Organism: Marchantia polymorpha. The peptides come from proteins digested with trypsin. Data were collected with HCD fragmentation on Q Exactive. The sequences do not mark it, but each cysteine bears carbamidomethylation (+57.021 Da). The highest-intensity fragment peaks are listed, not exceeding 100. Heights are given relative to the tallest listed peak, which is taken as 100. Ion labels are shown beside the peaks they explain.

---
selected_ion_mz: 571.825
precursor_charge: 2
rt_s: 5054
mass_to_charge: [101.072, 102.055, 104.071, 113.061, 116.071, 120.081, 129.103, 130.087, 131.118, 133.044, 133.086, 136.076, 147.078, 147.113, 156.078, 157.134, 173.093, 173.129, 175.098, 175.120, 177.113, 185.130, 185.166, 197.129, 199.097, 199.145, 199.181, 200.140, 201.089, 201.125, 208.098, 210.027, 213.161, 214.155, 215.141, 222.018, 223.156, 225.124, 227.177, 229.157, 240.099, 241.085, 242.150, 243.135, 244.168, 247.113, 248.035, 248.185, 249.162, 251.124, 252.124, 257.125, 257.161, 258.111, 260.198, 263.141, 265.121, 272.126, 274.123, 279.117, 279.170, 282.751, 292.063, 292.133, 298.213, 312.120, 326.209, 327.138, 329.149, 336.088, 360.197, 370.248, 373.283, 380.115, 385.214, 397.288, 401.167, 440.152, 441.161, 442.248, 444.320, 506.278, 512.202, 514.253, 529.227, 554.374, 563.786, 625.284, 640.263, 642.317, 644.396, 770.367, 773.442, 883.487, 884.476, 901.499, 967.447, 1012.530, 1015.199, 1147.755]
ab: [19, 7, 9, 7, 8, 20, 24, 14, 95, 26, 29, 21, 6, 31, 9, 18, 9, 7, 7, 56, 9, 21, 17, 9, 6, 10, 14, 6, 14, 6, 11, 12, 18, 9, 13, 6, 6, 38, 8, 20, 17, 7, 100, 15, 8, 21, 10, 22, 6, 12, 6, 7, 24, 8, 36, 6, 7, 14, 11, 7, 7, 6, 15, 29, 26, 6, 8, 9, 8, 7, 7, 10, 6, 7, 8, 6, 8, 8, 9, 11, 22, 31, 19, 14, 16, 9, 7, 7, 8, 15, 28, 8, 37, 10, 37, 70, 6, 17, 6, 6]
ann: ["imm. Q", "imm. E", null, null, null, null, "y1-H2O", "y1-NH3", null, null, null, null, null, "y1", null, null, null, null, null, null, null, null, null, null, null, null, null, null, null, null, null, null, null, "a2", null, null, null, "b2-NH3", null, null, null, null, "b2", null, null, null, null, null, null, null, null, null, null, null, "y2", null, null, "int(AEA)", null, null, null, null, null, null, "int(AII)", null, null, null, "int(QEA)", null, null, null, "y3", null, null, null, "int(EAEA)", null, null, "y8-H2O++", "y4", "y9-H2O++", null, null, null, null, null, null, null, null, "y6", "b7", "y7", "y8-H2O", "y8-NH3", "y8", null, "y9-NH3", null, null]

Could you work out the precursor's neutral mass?
The m/z less the proton mass (1.00728), all multiplied by 2, is 1141.635 Da.

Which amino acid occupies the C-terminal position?
Lysine [K].

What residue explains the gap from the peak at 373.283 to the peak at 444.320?
A residue mass of 71.037, that of alanine (A), matches the observed gap of 71.037.

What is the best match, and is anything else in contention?
LQQEAEAIIK
ID confidence: almost certain, 99%
Other candidates: -

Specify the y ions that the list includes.
y1, y2, y3, y4, y6, y7 and y8.

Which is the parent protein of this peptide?
ATP synthase subunit b', chloroplastic (AXG93_3911s1640, A0A176W4E8), residues 245 to 254; it is shared, with other genes numbering 1.